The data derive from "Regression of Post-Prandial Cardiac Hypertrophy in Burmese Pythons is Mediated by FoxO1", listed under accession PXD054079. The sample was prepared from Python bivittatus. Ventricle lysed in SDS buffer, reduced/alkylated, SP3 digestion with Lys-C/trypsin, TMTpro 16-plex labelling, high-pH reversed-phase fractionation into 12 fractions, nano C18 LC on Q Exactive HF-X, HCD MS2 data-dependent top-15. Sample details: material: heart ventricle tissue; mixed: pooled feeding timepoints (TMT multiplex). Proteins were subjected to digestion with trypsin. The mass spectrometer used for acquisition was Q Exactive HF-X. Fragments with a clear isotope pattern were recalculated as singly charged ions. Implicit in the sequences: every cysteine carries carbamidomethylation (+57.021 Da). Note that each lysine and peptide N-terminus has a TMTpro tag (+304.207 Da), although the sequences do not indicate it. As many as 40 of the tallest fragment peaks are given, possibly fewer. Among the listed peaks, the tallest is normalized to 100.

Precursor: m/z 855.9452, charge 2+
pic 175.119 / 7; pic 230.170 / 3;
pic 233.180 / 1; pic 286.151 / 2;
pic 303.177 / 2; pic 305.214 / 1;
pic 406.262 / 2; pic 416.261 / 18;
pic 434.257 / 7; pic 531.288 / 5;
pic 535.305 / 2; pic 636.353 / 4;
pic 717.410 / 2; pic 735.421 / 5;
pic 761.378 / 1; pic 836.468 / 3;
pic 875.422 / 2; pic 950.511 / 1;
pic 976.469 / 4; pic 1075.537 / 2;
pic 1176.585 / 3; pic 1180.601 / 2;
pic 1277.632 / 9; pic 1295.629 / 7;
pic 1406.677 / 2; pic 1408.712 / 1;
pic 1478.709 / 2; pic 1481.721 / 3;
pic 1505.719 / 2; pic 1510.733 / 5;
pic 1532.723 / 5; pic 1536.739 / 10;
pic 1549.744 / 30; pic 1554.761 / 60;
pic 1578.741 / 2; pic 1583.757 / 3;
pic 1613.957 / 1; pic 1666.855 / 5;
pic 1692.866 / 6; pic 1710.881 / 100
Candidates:
#1 ETTVTNTEDIQR: 99%
Monoisotopic mass: 1709.8756 Da; Precursor error: +0.1 ppm; Share of listed intensity explained: 58%; Measured neutral mass: 1709.876 Da; Order not shown by the fragments: T7-E8
Matched peaks: precursor 1710.881 | y3 416.261 | y11 1277.632 | y1 175.119 | b1 434.257 | b9 1295.629 | b4 735.421 | y4 531.288 | y8 976.469 | b3 636.353 | y10 1176.585 | b5 836.468 | y9 1075.537 | y2-NH3 286.151 | b2 535.305 | y7 875.422 | y2 303.177 | b8 1180.601 | b4-H2O 717.410 | a1 406.262 | b6 950.511 | intact tag 305.214 | b10 1408.712 | y6 761.378